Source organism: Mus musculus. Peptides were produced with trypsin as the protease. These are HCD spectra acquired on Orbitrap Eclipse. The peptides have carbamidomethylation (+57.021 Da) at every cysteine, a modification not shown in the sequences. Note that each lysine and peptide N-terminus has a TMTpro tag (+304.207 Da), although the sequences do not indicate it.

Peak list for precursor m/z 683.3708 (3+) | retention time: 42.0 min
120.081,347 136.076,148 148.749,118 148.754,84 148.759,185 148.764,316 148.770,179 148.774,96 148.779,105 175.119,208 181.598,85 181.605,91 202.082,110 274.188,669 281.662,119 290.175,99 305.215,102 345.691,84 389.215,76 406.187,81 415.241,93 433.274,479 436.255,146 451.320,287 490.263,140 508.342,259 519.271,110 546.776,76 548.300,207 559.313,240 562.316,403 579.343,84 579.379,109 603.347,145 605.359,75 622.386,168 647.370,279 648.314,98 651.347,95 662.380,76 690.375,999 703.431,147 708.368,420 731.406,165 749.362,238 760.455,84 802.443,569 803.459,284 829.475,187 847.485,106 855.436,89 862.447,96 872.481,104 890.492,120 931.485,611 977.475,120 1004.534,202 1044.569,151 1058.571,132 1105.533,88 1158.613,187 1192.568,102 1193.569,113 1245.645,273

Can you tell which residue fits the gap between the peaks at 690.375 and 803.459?
For a gap of 113.084, the match is leucine or isoleucine (L/I), with residue mass 113.084.

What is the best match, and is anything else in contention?
1. QEQISNLEAQITDVR: 0.99

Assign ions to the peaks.
175.119 [y1], 202.082 [SN internal], 274.188 [y2], 305.215 [tag ion], 389.215 [y3], 433.274 [b1], 490.263 [y4], 562.316 [b2], 603.347 [y5], 662.380 [a3], 690.375 [b3], 731.406 [y6], 802.443 [y7], 803.459 [b4], 872.481 [b5-H2O], 890.492 [b5], 931.485 [y8], 1004.534 [b6], 1044.569 [y9], 1158.613 [y10], 1245.645 [y11]